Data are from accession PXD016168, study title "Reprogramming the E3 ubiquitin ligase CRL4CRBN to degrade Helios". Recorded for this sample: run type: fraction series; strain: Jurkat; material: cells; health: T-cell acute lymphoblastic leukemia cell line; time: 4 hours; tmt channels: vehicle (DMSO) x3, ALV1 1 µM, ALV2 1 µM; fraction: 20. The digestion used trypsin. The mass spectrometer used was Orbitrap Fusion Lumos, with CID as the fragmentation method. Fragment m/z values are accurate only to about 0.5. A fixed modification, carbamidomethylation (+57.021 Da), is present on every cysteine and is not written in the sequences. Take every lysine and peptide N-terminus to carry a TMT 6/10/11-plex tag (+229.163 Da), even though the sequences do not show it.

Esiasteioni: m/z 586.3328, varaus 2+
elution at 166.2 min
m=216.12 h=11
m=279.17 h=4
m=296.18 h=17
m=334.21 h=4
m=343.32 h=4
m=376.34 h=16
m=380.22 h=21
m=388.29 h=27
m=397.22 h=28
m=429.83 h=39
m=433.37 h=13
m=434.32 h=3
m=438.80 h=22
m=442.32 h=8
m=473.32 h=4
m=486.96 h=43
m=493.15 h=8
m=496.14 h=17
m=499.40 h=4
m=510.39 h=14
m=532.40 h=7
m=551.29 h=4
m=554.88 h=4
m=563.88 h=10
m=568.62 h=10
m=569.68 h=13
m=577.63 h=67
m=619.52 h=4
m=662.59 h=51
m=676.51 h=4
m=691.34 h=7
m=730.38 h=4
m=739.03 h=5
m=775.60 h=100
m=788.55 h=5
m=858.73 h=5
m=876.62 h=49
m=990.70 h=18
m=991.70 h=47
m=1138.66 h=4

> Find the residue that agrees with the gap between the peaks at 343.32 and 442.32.
It works out to 99.00, which fits valine (V) (residue mass 99.07).

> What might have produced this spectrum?
LVGYITNY 99%

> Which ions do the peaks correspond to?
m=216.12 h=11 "?"
m=279.17 h=4 "y(2)-NH3"
m=296.18 h=17 "y(2)"
m=334.21 h=4 "?"
m=343.32 h=4 "b(1)"
m=376.34 h=16 "?"
m=380.22 h=21 "y(3)-NH3"
m=388.29 h=27 "?"
m=397.22 h=28 "y(3)"
m=429.83 h=39 "?"
m=433.37 h=13 "?"
m=434.32 h=3 "?"
m=438.80 h=22 "?"
m=442.32 h=8 "b(2)"
m=473.32 h=4 "?"
m=486.96 h=43 "?"
m=493.15 h=8 "?"
m=496.14 h=17 "?"
m=499.40 h=4 "b(3)"
m=510.39 h=14 "y(4)"
m=532.40 h=7 "?"
m=551.29 h=4 "?"
m=554.88 h=4 "?"
m=563.88 h=10 "?"
m=568.62 h=10 "?"
m=569.68 h=13 "?"
m=577.63 h=67 "p-H2O++"
m=619.52 h=4 "?"
m=662.59 h=51 "b(4)"
m=676.51 h=4 "?"
m=691.34 h=7 "?"
m=730.38 h=4 "y(6)"
m=739.03 h=5 "?"
m=775.60 h=100 "b(5)"
m=788.55 h=5 "?"
m=858.73 h=5 "b(6)-H2O"
m=876.62 h=49 "b(6)"
m=990.70 h=18 "b(7)"
m=991.70 h=47 "?"
m=1138.66 h=4 "?"